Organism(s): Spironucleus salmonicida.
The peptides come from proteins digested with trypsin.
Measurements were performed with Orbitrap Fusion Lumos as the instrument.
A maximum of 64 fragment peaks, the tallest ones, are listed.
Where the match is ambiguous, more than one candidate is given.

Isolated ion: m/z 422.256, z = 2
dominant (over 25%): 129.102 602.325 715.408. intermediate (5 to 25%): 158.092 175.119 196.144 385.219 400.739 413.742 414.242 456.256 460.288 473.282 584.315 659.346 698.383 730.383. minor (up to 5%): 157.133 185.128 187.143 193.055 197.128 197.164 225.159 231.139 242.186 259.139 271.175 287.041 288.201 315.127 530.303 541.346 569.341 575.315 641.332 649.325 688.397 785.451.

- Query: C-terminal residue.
  R, that is, arginine.

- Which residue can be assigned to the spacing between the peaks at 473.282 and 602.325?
  The residue mass of glutamate (E) is 129.043, which matches the gap of 129.043.

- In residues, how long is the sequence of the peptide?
  7 residues.

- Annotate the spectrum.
  175.119 y1 +R; 288.201 y2 +L; 473.282 y4 +NA; 602.325 y5 +E; 715.408 y6 +L; 242.186 b2 +KL; 158.092 y1-NH3; 271.175 y2-NH3; 456.256 y4-NH3; 584.315 y5-H2O; 698.383 y6-NH3; 225.159 b2-NH3; 413.742 precursor-NH3++; 157.133 int AL-CO; 185.128 int AL; 315.127 int ENA

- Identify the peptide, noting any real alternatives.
  KLENALR
Conf.: firm

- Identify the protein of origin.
  Dynein heavy chain (SS50377_17131, V6LF91), residues 3686 to 3692.

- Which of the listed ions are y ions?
  y1, y2, y4, y5 and y6.

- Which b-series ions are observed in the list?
  b2.